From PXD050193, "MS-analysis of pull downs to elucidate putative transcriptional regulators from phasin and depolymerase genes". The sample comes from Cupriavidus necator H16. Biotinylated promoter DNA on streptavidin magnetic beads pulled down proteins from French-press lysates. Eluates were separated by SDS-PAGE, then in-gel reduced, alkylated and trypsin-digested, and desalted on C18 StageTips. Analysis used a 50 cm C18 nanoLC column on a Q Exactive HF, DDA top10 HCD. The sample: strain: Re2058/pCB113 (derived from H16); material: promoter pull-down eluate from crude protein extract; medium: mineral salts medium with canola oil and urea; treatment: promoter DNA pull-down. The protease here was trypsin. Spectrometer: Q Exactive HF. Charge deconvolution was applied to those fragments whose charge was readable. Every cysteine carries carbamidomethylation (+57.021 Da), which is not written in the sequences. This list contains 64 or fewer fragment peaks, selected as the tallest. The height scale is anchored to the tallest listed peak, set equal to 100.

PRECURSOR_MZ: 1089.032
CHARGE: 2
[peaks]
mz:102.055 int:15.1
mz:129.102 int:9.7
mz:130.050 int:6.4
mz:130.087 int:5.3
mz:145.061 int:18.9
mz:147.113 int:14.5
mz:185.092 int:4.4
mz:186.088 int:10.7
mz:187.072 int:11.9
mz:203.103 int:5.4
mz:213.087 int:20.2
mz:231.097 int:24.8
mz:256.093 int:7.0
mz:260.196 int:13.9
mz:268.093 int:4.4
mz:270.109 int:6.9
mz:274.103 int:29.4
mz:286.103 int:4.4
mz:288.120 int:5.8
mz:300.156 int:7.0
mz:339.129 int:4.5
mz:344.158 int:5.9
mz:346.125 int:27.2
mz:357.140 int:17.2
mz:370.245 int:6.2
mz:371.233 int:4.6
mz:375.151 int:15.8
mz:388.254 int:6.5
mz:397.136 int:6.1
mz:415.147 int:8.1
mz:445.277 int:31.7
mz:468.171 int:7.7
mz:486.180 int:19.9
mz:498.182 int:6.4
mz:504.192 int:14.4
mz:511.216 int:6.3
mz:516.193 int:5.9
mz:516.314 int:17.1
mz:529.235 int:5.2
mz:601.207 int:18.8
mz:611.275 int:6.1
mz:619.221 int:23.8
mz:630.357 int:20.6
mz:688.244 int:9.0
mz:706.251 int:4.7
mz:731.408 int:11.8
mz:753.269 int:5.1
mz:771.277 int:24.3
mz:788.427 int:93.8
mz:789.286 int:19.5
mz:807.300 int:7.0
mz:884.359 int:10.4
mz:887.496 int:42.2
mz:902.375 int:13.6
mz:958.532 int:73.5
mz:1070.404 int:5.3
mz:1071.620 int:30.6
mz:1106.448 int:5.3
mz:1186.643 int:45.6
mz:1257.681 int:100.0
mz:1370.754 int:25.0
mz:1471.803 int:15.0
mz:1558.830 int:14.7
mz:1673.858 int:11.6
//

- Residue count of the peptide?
  Its length is 22 residues.

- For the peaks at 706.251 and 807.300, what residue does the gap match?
  They sit 101.049 apart, and that matches threonine (T) (residue mass 101.048).

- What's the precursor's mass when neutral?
  2176.049 Da. Working: subtract the proton mass 1.00728 from the m/z, then multiply by 2.

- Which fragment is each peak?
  {"1257.681": "y13", "788.427": "y8", "958.532": "y10", "1186.643": "y12", "887.496": "y9", "445.277": "y4", "1071.620": "y11", "274.103": "b3", "346.125": "int TED", "1370.754": "y14", "231.097": "int ET", "619.221": "b6", "630.357": "y6", "213.087": "int ET-H2O", "486.180": "b5-H2O", "789.286": "b8-H2O", "145.061": "b2", "601.207": "b6-H2O", "357.140": "b4-H2O", "516.314": "y5", "375.151": "b4", "102.055": "immonium E", "1471.803": "y15", "147.113": "y1", "504.192": "b5", "260.196": "y2", "902.375": "b9-H2O", "187.072": "int GE", "731.408": "y7", "1673.858": "y17", "186.088": "int NA", "129.102": "y1-H2O", "688.244": "b7-H2O", "256.093": "b3-H2O", "807.300": "b8", "300.156": "int IAD", "270.109": "int GET-H2O", "388.254": "y3", "370.245": "y3-H2O", "344.158": "int GTNA", "288.120": "int GET", "203.103": "int ET-CO", "130.087": "y1-NH3", "1106.448": "b11", "706.251": "b7", "371.233": "y3-NH3"}

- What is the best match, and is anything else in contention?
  {"SGETEDSTIADIAVGTNAGQIK": "99%"}

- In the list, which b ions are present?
  b2, b3, b4, b5, b6, b7, b8 and b11.

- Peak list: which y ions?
  y1, y2, y3, y4, y5, y6, y7, y8, y9, y10, y11, y12, y13, y14, y15 and y17.

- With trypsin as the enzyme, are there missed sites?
  None were missed.